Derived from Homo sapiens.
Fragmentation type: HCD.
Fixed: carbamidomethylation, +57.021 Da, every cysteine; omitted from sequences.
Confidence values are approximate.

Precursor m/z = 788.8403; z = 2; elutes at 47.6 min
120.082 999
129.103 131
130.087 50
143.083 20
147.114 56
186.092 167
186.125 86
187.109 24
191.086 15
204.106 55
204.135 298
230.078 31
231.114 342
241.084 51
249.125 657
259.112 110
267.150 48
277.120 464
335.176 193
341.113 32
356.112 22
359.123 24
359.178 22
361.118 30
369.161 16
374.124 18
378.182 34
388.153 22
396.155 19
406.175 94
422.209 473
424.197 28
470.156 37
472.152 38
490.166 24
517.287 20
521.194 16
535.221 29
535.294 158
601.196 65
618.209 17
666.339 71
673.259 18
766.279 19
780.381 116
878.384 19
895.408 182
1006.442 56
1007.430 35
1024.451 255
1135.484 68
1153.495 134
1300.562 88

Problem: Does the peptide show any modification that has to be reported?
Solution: No, there is none to report.

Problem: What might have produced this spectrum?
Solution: EFFEEDNMLSMGK
Match probability: 99%

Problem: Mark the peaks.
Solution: immonium F = 120.082; a(2) = 249.125; y(4) = 422.209; b(2) = 277.120; y(2) = 204.135; y(9) = 1024.451; y(3) = 335.176; y(8) = 895.408; y(5) = 535.294; y(10) = 1153.495; y(1)-H2O = 129.103; y(7) = 780.381; b(2)-H2O = 259.112; b(3)-H2O = 406.175; y(11) = 1300.562; y(2)-H2O = 186.125; y(6) = 666.339; y(10)-H2O = 1135.484; y(1) = 147.114; y(9)-H2O = 1006.442; y(1)-NH3 = 130.087; y(9)-NH3 = 1007.430; int. EDN-H2O = 341.113; int. DN = 230.078; int. DNM = 361.118; b(4)-H2O = 535.221; int. EDNM = 490.166; y(2)-NH3 = 187.109; int. EDN = 359.123; int. NML = 359.178; int. EED-H2O = 356.112; y(5)-H2O = 517.287; y(8)-NH3 = 878.384; int. EED = 374.124; int. FEED = 521.194